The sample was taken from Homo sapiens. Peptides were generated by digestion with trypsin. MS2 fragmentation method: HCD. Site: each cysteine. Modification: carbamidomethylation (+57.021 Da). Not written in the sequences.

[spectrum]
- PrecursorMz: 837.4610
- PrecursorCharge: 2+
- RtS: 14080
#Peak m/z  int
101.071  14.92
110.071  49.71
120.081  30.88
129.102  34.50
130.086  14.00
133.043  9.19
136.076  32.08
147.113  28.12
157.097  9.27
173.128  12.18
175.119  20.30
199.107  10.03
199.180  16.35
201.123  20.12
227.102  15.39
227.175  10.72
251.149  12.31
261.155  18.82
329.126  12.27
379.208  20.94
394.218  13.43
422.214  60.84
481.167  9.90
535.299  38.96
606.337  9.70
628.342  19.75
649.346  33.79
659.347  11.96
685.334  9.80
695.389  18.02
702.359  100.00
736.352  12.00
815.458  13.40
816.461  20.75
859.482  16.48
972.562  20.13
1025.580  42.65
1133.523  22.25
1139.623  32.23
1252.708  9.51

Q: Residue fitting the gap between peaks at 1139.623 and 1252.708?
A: The separation is 113.085, consistent with leucine or isoleucine (L/I) at residue mass 113.084.

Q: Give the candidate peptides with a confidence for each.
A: {"[Carbamyl]-LQHINPLLPACLNK": 0.99}

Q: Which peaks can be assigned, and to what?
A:
imm. Q	101.07
imm. H	110.07
a_1	129.10
y_1-NH3	130.09
imm. C(cam)	133.04
y_1	147.11
b_1	157.10
internal LL-CO	199.18
internal LL	227.18
internal HI	251.15
y_2	261.16
internal PAC	329.13
internal QHI	379.21
a_3	394.22
b_3	422.21
b_4	535.30
b_5	649.35
y_6-NH3	685.33
y_12 2+	695.39
y_6	702.36
b_7	859.48
b_8	972.56
y_9	1025.58
y_10	1139.62
y_11	1252.71